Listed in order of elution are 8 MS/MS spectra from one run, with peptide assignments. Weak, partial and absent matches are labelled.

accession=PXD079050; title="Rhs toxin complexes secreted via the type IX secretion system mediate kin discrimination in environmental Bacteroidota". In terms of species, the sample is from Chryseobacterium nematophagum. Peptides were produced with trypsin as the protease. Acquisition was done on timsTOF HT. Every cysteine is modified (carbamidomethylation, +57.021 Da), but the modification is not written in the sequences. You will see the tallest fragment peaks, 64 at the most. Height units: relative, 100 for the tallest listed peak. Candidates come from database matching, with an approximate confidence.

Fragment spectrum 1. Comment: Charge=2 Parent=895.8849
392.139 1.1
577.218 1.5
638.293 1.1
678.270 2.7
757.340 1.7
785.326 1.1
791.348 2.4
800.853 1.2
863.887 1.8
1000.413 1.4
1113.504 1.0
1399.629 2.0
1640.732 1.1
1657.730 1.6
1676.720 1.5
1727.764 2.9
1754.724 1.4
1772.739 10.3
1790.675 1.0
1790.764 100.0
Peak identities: {"y4": 392.139, "y6": 577.218, "b5": 638.293, "y7": 678.270, "b13++": 757.340, "b6": 785.326, "y8": 791.348, "b14++": 800.853, "precursor-CH4SO++": 863.887, "b8": 1000.413, "b9": 1113.504, "b12": 1399.629, "b15": 1657.730, "y15": 1676.720, "precursor": 1790.764}
Putative peptide: NHKEEM[Oxidation]SQLTGQNSGD, probability 90%
PTMs: oxidation on M6
Chemical formula: C69H111N23O31S
Theoretical neutral mass: 1789.7537 Da
Precursor error: +0.9 ppm

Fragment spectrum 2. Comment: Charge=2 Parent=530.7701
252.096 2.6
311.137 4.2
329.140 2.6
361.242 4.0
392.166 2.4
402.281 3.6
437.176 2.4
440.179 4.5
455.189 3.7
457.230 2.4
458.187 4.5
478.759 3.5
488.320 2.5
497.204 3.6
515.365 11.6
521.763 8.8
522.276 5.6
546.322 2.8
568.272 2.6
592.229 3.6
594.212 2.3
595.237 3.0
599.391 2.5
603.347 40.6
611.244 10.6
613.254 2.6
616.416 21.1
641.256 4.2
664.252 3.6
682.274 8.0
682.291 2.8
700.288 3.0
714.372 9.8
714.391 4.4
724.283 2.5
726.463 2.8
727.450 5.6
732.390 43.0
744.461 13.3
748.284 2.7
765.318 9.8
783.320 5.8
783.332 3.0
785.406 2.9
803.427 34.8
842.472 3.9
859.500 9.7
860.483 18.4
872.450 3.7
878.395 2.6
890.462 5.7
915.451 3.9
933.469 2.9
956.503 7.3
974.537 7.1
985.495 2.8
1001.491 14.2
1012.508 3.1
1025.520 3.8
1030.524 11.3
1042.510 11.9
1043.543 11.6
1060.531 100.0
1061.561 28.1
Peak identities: {"b4-H2O": 311.137, "b4": 329.140, "y3": 361.242, "b5-H2O": 440.179, "b5": 458.187, "b6-H2O": 497.204, "precursor-H2O++": 521.763, "y5": 546.322, "y6": 603.347, "b7-H2O": 611.244, "b8-H2O": 682.274, "b8": 700.288, "y7-H2O": 714.372, "y7": 732.390, "b9-H2O": 783.332, "y8-H2O": 785.406, "y8": 803.427, "y9-H2O": 872.450, "y9": 890.462, "precursor": 1060.531}
Putative peptide: ST[Dehydrated]SAEGNATIK, probability 55%; alternatively S[Dehydrated]TSAEGNATIK, probability 30%
Localization is not certain.

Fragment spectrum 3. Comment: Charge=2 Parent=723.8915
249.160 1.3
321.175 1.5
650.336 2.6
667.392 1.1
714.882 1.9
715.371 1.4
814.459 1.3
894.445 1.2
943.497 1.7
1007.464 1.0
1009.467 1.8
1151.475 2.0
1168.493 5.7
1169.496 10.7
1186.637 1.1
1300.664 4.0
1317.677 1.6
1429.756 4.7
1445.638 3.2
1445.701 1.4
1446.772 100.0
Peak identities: {"b6": 667.392, "precursor-H2O++": 714.882, "precursor-NH3++": 715.371, "b7": 814.459, "b8": 943.497, "b10": 1186.637, "b11": 1300.664, "precursor": 1446.772}
Putative peptide: RPTVNVFEN[Deamidated]KNK, probability 45%; alternatively RPTVNVFENKN[Deamidated]K, probability 25%
Localization is not certain.

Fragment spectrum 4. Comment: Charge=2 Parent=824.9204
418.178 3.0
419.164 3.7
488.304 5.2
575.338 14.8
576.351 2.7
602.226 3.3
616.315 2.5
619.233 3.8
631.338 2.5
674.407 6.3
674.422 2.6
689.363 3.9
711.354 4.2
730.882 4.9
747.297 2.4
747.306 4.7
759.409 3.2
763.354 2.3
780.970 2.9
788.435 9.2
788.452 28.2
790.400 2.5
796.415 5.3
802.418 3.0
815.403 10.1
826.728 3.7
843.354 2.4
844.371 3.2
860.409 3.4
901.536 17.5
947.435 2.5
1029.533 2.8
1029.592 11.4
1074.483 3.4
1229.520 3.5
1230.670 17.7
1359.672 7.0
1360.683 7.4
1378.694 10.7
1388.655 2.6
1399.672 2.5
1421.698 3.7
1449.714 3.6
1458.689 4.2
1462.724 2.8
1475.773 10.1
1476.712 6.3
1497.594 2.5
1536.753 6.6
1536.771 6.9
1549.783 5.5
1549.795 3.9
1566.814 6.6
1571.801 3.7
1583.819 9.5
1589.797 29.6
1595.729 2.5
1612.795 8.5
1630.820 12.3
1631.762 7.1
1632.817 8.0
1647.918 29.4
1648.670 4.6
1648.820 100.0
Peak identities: {"b4": 418.178, "y4": 488.304, "y5": 575.338, "b6-NH3": 602.226, "y6": 674.407, "y12++": 689.363, "b7": 747.306, "y7": 788.452, "precursor-H2O++": 815.403, "b8-NH3": 843.354, "b8": 860.409, "y8": 901.536, "y9": 1029.592, "y11": 1230.670, "y12-H2O": 1359.672, "y12-NH3": 1360.683}
Putative peptide: GNVM[Oxidation]SNQINVSELVK with an M+1 precursor, probability 70%; alternatively GN[Deamidated]VM[Oxidation]SNQINVSELVK, probability 20%
The 1 Da shift has two readings: isotope or deamidation.

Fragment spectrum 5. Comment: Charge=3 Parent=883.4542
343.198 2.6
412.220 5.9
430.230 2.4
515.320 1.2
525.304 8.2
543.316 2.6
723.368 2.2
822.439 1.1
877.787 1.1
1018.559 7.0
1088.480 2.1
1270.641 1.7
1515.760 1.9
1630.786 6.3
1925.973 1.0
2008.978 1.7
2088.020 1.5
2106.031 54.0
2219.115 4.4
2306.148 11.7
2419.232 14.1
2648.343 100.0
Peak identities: {"b3": 343.198, "b4-H2O": 412.220, "b4": 430.230, "a5": 515.320, "b5-H2O": 525.304, "b5": 543.316, "y7": 723.368, "y8": 822.439, "y10": 1018.559, "y12": 1270.641, "b15": 1515.760, "b16": 1630.786, "b19": 1925.973, "y20": 2008.978, "y21-H2O": 2088.020, "y21": 2106.031, "y22": 2219.115, "y23": 2306.148, "y24": 2419.232, "precursor": 2648.343}
Putative peptide: TQISIPGTHDSGALHDPVVGPSYTAK, probability 90%
PTMs: none
Chemical formula: C116H182N32O39
Theoretical neutral mass: 2647.3242 Da
Precursor error: +6.3 ppm

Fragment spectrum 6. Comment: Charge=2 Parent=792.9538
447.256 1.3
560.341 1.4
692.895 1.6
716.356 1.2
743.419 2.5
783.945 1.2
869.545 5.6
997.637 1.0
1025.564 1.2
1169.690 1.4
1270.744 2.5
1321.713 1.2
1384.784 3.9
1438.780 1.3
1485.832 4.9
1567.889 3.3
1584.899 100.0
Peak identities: {"y4": 447.256, "y5": 560.341, "y13++": 692.895, "b7": 716.356, "y14++": 743.419, "precursor-H2O++": 783.945, "y8": 869.545, "y9": 997.637, "b10": 1025.564, "y11": 1169.690, "y12": 1270.744, "b13-H2O": 1321.713, "y13": 1384.784, "b14": 1438.780, "y14": 1485.832, "precursor": 1584.899}
Putative peptide: VTNTGDKPLVLSNVK, probability 99%
PTMs: none
Chemical formula: C69H121N19O23
Theoretical neutral mass: 1583.8883 Da
Precursor error: +3.0 ppm

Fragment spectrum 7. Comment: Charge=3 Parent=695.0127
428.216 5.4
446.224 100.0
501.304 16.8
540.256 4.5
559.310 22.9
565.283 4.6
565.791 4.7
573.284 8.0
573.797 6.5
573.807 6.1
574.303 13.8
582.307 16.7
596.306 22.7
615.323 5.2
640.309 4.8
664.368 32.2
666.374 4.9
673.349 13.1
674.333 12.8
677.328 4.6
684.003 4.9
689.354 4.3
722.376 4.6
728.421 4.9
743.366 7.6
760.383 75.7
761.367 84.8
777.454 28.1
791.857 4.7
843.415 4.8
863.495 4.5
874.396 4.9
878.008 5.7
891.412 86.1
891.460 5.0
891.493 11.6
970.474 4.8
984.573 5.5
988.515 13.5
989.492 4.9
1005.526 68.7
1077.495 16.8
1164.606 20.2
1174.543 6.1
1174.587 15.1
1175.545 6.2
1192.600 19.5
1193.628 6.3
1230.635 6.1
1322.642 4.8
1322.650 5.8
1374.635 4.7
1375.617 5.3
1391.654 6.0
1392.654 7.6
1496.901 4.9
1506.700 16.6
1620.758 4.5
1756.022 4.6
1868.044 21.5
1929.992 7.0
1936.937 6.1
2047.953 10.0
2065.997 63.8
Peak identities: {"y4-H2O": 428.216, "y4": 446.224, "b5": 501.304, "y5": 559.310, "b10++": 596.306, "b6": 664.368, "y6": 673.349, "y7-NH3": 743.366, "y7": 760.383, "b7": 777.454, "a8": 863.495, "y8-NH3": 874.396, "y8": 891.412, "b8": 891.493, "b9-NH3": 988.515, "b9": 1005.526, "y9": 1077.495, "y10-NH3": 1174.543, "b10-NH3": 1174.587, "y10-NH3 iso1": 1175.545, "b11": 1322.650, "b12-H2O": 1391.654, "b12-NH3": 1392.654, "b13-NH3": 1506.700, "y17-NH3": 1936.937}
Putative peptide: KATSIYLNNWMSNIPDSK with an M+1 precursor, probability 60%; alternatively KATSIYLNN[Deamidated]WMSNIPDSK, probability 30%
The 1 Da shift has two readings: isotope or deamidation.

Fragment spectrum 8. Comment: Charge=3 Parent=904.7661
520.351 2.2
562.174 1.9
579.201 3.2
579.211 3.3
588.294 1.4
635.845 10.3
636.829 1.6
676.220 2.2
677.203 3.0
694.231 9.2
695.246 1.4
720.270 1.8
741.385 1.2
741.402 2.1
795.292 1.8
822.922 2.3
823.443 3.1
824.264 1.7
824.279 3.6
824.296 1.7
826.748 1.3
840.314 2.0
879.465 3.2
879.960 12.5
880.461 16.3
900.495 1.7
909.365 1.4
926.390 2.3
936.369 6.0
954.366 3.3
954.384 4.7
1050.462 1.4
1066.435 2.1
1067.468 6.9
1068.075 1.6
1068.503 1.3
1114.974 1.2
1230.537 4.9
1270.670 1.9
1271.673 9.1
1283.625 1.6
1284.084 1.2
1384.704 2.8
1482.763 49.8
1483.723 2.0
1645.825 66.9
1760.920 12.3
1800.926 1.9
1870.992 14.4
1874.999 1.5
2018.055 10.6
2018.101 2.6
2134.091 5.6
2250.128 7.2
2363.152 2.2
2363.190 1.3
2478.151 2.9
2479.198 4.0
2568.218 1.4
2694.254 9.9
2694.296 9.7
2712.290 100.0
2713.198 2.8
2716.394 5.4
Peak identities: {"y4": 520.351, "b5-NH3": 562.174, "b5": 579.201, "y11++": 635.845, "b6-H2O": 676.220, "b6-NH3": 677.203, "b6": 694.231, "b7-NH3": 824.279, "y15++": 879.960, "y15++ iso1": 880.461, "y7": 900.495, "a8": 926.390, "b8-H2O": 936.369, "b8": 954.384, "b9": 1067.468, "b10": 1230.537, "y11": 1270.670, "y13": 1482.763, "y14": 1645.825, "y18": 2134.091, "y20": 2363.152, "precursor": 2712.290}
Putative peptide: FSDNDDFIIYPN[Deamidated]PTTAHQDIFIK, probability 80%